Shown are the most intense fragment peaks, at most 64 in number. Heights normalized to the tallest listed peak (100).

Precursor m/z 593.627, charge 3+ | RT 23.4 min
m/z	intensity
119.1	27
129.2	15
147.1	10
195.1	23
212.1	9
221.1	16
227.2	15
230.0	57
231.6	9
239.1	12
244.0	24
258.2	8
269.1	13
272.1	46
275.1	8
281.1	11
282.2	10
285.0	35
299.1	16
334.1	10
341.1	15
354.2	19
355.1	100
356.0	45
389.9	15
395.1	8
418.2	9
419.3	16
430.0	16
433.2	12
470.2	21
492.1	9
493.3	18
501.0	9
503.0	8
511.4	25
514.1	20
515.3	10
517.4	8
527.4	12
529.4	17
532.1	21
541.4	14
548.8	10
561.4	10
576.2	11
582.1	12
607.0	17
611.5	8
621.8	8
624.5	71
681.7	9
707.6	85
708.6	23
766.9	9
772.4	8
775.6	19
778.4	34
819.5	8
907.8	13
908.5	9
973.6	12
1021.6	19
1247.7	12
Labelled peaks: y1 +K (147.1), y2 +Q (275.1), y6 (707.6), y6^2+ (354.2), y7 +A (778.4), y7^2+ (389.9), y9 +NE (1021.6), y11 +PE (1247.7), y11^2+ (624.5), y12^2+ +N (681.7), y14^2+ +TS (775.6), y14^3+ (517.4), b2 +TQ (230.0), b4 +TS (418.2), b5 +N (532.1), y2-NH3 (258.2), y4-H2O (493.3), b2-H2O (212.1), b5-H2O (514.1), b9-H2O^2+ (492.1), y4 or y9^2+ (511.4), y10^2+ or b11-H2O^2+ (576.2), y6 iso1 (708.6)
Suggested sequence: TQTSNPENEAPVHVQK - high, 99%
Modified residues: none
Molecular formula: C74H119N23O28
Calculated monoisotopic mass: 1777.8595 Da
Cleavages seen: 8 of 15
Organism: Methylorubrum extorquens
Measured neutral mass: 1777.859 Da
Residues the ladder does not order: T1-Q2, T3-S4, P6-E7, N8-E9, P11-V14

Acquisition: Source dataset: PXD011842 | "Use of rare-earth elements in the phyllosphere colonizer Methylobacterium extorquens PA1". The material is from Methylorubrum extorquens PA1. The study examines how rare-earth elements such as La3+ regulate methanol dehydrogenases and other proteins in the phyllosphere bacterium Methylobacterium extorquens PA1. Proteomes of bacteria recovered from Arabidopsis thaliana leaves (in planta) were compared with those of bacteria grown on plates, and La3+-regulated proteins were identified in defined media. Conditions of this sample: strain: PA1; material: bacterial cells. For digestion, trypsin was used. Spectra from Orbitrap Fusion, fragmentation method HCD. Expect fragment mass errors of up to 0.5 m/z.